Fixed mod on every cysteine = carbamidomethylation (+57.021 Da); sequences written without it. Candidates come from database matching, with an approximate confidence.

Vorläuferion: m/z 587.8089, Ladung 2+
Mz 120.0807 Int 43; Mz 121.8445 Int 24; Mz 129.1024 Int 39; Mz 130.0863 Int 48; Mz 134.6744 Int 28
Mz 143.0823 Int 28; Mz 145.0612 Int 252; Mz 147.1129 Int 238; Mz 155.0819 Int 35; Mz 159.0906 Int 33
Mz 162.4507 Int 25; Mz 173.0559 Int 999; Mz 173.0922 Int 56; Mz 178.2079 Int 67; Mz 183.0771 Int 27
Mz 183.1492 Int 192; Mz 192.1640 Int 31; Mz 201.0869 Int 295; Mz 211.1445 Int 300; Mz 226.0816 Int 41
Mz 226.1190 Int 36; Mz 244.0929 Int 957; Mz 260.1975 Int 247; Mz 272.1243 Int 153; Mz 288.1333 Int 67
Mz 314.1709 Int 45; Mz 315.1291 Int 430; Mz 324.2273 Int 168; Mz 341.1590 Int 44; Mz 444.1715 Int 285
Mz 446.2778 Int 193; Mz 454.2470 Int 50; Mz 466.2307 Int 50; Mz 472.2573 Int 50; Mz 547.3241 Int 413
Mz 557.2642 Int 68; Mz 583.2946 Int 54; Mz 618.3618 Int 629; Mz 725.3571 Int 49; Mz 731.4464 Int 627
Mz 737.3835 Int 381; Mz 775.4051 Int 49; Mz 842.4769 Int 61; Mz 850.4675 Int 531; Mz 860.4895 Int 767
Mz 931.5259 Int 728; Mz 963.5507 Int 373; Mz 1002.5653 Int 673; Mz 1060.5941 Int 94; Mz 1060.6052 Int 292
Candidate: [Carbamyl]-EAAELATWIK [strong]
PTMs: carbamylation on the N-terminus; Molecular formula: C53H83N13O17; Bond coverage: 9 of 9; Measured neutral mass: 1173.603 Da; Residues whose order the peaks leave open: none
Marked peaks: 147.1129 is y1+, 260.1975 is y2+, 446.2778 is y3+, 547.3241 is y4+, 618.3618 is y5+, 731.4464 is y6+, 860.4895 is y7+, 931.5259 is y8+, 1002.5653 is y9+, 173.0559 is b1+, 244.0929 is b2+, 315.1291 is b3+, 444.1715 is b4+, 129.1024 is y1-H2O+, 130.0863 is y1-NH3+, 842.4769 is y7-H2O+, 226.0816 is b2-H2O+, 145.0612 is a1+, 143.0823 is int. AA, 155.0819 is int. AT-H2O, 173.0922 is int. AT, 183.0771 is int. AE-H2O, 201.0869 is int. AE, 272.1243 is int. AAE, 288.1333 is int. TW, 314.1709 is int. AEL, 472.2573 is int. LATW, 159.0906 is imm(W)

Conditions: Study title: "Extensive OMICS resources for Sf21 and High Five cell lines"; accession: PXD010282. Species in the dataset: Spodoptera frugiperda and Trichoplusia ni. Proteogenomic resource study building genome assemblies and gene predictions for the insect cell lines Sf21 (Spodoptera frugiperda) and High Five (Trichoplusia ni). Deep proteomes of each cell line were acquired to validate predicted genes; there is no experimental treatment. Proteins were subjected to digestion with trypsin. These are deconvoluted peaks, so an ion of higher charge, the precursor included, can appear at its 1+ m/z.